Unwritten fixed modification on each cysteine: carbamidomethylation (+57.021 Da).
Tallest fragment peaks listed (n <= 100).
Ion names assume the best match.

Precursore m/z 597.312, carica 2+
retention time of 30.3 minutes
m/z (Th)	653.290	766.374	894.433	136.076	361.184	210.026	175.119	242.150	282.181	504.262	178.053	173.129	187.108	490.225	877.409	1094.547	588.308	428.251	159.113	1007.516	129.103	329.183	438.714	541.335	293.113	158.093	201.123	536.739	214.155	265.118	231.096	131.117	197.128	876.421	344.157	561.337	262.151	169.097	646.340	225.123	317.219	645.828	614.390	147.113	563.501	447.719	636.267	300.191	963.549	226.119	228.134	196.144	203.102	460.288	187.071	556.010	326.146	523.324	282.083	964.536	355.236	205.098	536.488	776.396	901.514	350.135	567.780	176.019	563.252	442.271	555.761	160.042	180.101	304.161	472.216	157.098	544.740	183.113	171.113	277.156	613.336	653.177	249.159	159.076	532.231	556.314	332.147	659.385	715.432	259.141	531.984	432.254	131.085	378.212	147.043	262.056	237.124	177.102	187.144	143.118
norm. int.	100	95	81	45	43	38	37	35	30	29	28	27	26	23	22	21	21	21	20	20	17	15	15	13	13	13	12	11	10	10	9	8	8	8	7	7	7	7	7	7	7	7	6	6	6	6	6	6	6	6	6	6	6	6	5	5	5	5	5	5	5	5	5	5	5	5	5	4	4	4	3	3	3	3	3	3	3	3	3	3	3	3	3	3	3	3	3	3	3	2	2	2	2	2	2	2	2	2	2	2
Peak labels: 175.119 [y1], 304.161 [y2], 361.184 [y3], 490.225 [y4], 653.290 [y5], 766.374 [y6], 894.433 [y7], 447.719 [y7²⁺], 1007.516 [y8], 504.262 [y8²⁺], 1094.547 [y9], 187.108 [b2], 300.191 [b3], 428.251 [b4], 541.335 [b5], 158.093 [y1-NH3], 344.157 [y3-NH3], 472.216 [y4-H2O], 636.267 [y5-NH3], 876.421 [y7-H2O], 877.409 [y7-NH3], 438.714 [y7-H2O²⁺], 169.097 [b2-H2O], 282.181 [b3-H2O], 523.324 [b5-H2O], 159.113 [a2], 588.308 [parent-H2O²⁺], 159.076 [int EG-CO], 173.129 [int SI-CO], 183.113 [int SI-H2O], 187.071 [int EG], 201.123 [int SI], 214.155 [int IQ-CO], 242.150 [int IQ], 249.159 [int IY-CO], 265.118 [int YE-CO], 277.156 [int IY], 293.113 [int YE], 329.183 [int SIQ], 350.135 [int YEG], 355.236 [int IQI], 136.076 [imm. Y]
Sequences that fit:
- VSIQIYEGER - firm
Modified residues: none
Molecular formula: C52H84N14O18
Monoisotopic mass: 1192.6088 Da
Cleavages seen: 9 of 9
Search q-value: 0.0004
Precursor neutral mass: 1192.609 Da

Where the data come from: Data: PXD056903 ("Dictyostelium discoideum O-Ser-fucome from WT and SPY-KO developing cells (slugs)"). Derived from Dictyostelium discoideum. The sample: strain: AX3; genotype: wild type; treatment: immunoprecipitation with anti-O-Ser-fucose antibody; extract: anti-FOS immunoprecipitate. Protein digestion was performed with trypsin. Mass spectrometer Q Exactive Plus, fragmentation HCD.